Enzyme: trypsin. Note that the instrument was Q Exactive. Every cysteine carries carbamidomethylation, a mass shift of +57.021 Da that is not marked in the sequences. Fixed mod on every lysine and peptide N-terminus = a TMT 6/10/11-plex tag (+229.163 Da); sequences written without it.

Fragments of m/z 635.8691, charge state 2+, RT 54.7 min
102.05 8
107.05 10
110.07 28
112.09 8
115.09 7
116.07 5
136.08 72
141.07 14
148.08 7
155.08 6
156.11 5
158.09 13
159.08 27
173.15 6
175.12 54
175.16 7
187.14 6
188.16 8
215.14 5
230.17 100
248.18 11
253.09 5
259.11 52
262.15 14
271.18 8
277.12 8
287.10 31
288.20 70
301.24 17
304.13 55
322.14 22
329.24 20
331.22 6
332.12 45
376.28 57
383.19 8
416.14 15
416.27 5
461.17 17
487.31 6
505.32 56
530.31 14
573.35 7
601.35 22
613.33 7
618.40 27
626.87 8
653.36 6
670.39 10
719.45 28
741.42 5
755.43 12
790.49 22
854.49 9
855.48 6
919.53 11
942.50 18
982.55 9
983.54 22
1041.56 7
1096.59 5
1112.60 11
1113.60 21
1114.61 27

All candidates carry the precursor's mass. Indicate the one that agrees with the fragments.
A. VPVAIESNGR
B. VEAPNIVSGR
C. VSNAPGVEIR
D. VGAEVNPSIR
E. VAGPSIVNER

Answer: C

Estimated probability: 99%
Fragment annotation: {"175.12": "y(1) +R", "288.20": "y(2) +I", "670.39": "y(6)", "741.42": "y(7) +A", "855.48": "y(8) +N", "942.50": "y(9) +S", "329.24": "b(1) +V", "416.27": "b(2) +S", "530.31": "b(3) +N", "601.35": "b(4) +A", "755.43": "b(6) +PG", "854.49": "b(7) +V", "983.54": "b(8) +E", "158.09": "y(1)-NH3", "271.18": "y(2)-NH3", "653.36": "y(6)-NH3", "301.24": "a(1)", "573.35": "a(4)", "626.87": "precursor-H2O^2+", "383.19": "PGVE internal", "102.05": "E immonium", "112.09": "R-NH3 immonium", "230.17": "whole tag"}